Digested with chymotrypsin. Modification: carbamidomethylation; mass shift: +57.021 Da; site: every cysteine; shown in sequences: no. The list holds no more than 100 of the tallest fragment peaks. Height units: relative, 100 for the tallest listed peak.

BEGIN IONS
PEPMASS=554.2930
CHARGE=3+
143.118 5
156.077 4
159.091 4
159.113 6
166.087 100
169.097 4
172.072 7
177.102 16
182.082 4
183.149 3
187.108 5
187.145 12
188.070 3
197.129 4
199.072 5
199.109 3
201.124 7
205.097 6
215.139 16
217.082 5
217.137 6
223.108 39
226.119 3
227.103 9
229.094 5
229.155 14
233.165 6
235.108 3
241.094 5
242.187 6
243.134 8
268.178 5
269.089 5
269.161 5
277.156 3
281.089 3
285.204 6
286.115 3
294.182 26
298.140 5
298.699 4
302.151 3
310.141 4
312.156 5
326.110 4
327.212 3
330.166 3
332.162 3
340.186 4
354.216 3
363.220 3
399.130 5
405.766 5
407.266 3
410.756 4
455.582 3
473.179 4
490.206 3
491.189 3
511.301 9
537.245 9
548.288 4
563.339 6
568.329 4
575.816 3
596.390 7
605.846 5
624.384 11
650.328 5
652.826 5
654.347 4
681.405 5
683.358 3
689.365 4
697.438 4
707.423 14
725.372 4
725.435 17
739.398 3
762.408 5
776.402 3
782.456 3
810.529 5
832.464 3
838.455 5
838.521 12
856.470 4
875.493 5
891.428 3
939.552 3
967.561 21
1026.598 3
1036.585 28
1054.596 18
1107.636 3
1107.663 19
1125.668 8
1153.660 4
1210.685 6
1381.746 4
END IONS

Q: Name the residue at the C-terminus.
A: Phenylalanine, F.

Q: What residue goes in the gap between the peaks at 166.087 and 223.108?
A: Between the peaks lies a gap of 57.021, matching glycine (G), for which the residue mass is 57.021.

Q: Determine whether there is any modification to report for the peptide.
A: No, nothing to report.

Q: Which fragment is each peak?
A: 166.087: y1 +F, 223.108: y2 +G, 285.204: b2 +KR, 511.301: b4 +PE, 624.384: b5 +I, 725.435: b6 +T, 363.220: b6²⁺, 838.521: b7 +I, 967.561: b8 +E, 1054.596: b9 +S, 1153.660: b10 +V, 1210.685: b11 +G, 605.846: b11²⁺, 1381.746: b13 +NG, 205.097: y2-H2O, 491.189: y6-NH3, 268.178: b2-NH3, 707.423: b6-H2O, 354.216: b6-H2O²⁺, 410.756: b7-H2O²⁺, 1036.585: b9-H2O, 568.329: b10-H2O²⁺, 654.347: b12-NH3²⁺, 739.398: b15-H2O²⁺, 596.390: a5, 697.438: a6, 1026.598: a9, 1125.668: a10, 548.288: parent-H2O³⁺, 159.113: int. SV-CO, 169.097: int. SV-H2O, 172.072: int. GN, 187.108: int. SV, 187.145: int. IT-CO, 197.129: int. IT-H2O, 199.072: int. ES-H2O, 199.109: int. PE-CO, 215.139: int. IT, 217.082: int. ES, 227.103: int. PE, 229.094: int. GNG, 243.134: int. EI, 286.115: int. GNGG, 312.156: int. IES-H2O, 330.166: int. IES, 340.186: int. PEI

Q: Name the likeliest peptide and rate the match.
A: KRPEITIESVGNGGGF 0.99

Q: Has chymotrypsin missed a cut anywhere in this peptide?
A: No site was missed.

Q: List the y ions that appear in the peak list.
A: y1 and y2.

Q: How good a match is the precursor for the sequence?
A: That is an error of -0.5 ppm, since the calculated m/z is 554.2933.

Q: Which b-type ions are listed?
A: b2, b4, b5, b6, b7, b8, b9, b10, b11 and b13.